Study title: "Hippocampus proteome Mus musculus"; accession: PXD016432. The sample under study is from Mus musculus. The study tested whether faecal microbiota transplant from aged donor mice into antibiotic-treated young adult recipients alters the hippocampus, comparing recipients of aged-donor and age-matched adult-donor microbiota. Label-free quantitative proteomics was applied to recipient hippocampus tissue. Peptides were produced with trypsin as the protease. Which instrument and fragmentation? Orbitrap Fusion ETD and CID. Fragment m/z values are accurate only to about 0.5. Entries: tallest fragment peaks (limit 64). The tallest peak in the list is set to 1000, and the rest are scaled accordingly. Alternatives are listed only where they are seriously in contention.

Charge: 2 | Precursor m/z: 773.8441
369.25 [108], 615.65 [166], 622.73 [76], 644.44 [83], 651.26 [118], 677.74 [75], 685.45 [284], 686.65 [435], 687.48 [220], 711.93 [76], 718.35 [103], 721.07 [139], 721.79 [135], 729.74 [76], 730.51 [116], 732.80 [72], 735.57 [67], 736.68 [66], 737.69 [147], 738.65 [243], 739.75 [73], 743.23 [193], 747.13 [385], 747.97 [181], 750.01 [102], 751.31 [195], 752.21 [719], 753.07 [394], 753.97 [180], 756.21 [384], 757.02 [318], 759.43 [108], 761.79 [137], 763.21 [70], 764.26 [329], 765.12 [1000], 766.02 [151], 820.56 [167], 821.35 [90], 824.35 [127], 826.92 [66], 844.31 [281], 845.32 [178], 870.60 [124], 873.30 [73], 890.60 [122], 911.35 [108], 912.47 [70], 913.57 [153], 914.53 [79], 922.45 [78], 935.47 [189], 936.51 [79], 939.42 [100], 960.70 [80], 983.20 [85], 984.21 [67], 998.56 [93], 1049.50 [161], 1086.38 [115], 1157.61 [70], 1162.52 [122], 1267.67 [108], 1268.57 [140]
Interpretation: (+43.01)-MAGSAFDFENMKR, 0.80
Neutral mass: 1545.674 Da
Assignments: precursor-H2O++ (765.12), y12++ or b12++ (686.65), y6 (824.35), y11++ (651.26), y8 (1086.38), y7 (939.42), y7-NH3 (922.45), y9 (1157.61)